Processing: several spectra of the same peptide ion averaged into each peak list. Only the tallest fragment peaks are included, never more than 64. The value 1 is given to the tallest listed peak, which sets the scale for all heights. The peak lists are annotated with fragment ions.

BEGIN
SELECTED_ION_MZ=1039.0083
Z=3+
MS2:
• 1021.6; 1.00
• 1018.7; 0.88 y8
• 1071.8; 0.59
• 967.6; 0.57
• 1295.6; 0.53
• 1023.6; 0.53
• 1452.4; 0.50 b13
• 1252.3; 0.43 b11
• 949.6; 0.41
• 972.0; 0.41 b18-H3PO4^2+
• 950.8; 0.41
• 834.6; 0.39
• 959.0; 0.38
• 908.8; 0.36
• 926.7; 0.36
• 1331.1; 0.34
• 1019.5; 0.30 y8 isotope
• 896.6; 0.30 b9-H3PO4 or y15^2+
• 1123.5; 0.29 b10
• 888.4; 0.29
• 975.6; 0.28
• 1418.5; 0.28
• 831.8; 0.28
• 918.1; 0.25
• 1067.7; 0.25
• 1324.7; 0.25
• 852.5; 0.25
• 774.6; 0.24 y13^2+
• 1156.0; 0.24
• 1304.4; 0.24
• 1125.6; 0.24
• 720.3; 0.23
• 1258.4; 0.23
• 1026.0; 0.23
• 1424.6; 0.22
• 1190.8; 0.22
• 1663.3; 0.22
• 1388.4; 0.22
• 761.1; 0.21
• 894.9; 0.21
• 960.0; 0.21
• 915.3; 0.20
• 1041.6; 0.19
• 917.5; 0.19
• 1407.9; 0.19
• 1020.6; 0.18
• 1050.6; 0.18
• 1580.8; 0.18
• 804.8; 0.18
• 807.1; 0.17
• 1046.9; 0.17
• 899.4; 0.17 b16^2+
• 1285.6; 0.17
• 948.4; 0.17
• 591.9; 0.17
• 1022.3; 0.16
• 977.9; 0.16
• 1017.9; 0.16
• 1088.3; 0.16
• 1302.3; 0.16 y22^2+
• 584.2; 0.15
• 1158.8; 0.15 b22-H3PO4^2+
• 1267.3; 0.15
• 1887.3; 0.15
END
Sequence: [Dimethyl]-DAPAES[Phospho]DAEEEAEDDDNEGDDSDN[Deamidated]ES[Phospho]K[Dimethyl]
Estimated probability: 0.45
Other contenders: [Dimethyl]-DAPAES[Phospho]DAEEEAEDDDN[Deamidated]EGDDS[Phospho]DNESK[Dimethyl] [0.20]; [Dimethyl]-DAPAES[Phospho]DAEEEAEDDDN[Deamidated]EGDDSDNES[Phospho]K[Dimethyl] [0.20]
Protein's organism: Arabidopsis thaliana

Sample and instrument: The sample material stems from Arabidopsis thaliana. Fragmentation technique: CID. Fragment m/z values are accurate only to about 0.5.